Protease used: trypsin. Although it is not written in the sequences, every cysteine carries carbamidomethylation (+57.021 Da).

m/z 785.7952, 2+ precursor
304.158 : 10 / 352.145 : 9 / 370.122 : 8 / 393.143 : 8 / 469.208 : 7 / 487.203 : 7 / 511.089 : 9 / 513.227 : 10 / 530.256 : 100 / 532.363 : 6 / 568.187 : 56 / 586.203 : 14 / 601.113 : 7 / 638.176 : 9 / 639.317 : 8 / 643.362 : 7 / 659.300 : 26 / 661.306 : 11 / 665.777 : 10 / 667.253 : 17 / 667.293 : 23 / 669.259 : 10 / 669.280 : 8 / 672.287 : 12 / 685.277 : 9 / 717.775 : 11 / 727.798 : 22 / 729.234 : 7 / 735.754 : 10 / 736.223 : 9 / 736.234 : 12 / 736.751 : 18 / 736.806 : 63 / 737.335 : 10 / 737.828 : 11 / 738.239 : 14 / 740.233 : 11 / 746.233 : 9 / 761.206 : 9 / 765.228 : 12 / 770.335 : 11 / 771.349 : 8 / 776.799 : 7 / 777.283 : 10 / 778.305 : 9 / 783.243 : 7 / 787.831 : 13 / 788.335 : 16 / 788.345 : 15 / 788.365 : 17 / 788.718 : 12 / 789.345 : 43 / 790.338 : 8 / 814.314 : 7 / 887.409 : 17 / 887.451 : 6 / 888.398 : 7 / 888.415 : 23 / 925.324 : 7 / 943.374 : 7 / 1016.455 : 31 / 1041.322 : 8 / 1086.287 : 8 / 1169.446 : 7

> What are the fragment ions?
y2 304.16
y4 530.26
y5 659.30
y6 788.35
y7 887.41
y8 1016.46
b6 783.24
b8 1041.32
y4-NH3 513.23
y6-H2O 770.34
y11-H3PO4++ 672.29
b5-H3PO4 586.20
b6-H3PO4 685.28
b6-H2O 765.23
b7-H3PO4 814.31
b10-H3PO4 1169.45
p-H3PO4++ 736.81
p-H2O++ 776.80
p-NH3++ 777.28
internal EEEV 487.20

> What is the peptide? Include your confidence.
{"ES(ph)EEEVEEPEER": "secure"}

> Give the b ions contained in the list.
b6 and b8.

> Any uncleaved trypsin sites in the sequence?
No site was missed.

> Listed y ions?
y2, y4, y5, y6, y7 and y8.

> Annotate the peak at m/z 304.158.
Assignment for m/z 304.158: y2, i.e. the last 2 residues (ER), charge 1+.